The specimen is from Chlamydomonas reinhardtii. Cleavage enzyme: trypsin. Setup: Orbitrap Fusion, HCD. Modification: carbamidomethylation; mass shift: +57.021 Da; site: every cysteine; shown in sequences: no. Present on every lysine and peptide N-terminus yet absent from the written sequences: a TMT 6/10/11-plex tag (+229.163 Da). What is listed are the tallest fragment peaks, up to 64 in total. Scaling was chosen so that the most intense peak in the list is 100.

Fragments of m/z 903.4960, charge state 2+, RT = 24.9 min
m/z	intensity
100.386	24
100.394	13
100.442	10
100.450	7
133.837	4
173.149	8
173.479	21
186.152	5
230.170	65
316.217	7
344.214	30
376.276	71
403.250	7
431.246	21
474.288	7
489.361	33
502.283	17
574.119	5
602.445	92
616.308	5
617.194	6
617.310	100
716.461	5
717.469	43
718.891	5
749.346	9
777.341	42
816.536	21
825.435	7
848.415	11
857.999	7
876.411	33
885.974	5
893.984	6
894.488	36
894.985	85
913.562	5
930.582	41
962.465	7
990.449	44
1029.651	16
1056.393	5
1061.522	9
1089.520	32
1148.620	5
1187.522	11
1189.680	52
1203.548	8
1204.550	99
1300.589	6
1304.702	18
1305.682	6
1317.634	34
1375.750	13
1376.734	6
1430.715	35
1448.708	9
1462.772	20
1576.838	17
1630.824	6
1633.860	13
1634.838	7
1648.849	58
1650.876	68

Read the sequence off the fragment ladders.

The precursor m/z of 903.4960 at charge 2+ translates to a neutral mass of 1804.977 Da.

y series, C-terminal residue first, counted from water plus a proton (19.018):
y1 376.276: +357.258 = K(+229.16)
y2 489.361: +113.085 = L/I
y3 602.445: +113.084 = L/I
y4 717.469: +115.024 = D
y5 816.536: +99.067 = V
y6 930.582: +114.046 = N
y7 1029.651: +99.069 = V
y8 1189.680: +160.029 = C(+57.02)
y9 1304.702: +115.022 = D
y10 1375.750: +71.048 = A
y11 1462.772: +87.022 = S
The gap from the last y ion to the whole peptide (MH+) is 343.21, which corresponds to N with the terminal +229.16

Stepping through the b ions from the N-terminus, beginning from a proton (1.007):
b1 344.214: +343.207 = N with the terminal +229.16
b2 431.246: +87.032 = S
b3 502.283: +71.037 = A
b4 617.310: +115.027 = D
b5 777.341: +160.031 = C(+57.02)
b6 876.411: +99.070 = V
b7 990.449: +114.038 = N
b8 1089.520: +99.071 = V
b9 1204.550: +115.030 = D
b10 1317.634: +113.084 = L/I
b11 1430.715: +113.081 = L/I
Spacing between the final b ion and MH+ minus water: 357.26 = K(+229.16)

Match = NSADCVNVDLLK, mass (calc.) = 1804.976 Da. Telling L from I takes more than these masses.

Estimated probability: 99%
Labelled peaks:
mz,ion
617.310,b4
1204.550,b9
602.445,y3
894.985,parent-17(2+)
376.276,y1
230.170,cleaved tag
1189.680,y8
990.449,b7
717.469,y4
777.341,b5
930.582,y6
894.488,parent-18(2+)
1430.715,b11
1317.634,b10
489.361,y2
876.411,b6
1089.520,b8
344.214,b1
431.246,b2
816.536,y5
1462.772,y11
1304.702,y9
502.283,b3
1029.651,y7
1375.750,y10
1187.522,b9-17
848.415,a6
1061.522,a8
749.346,a5
474.288,a3
403.250,a2
316.217,a1
913.562,y6-17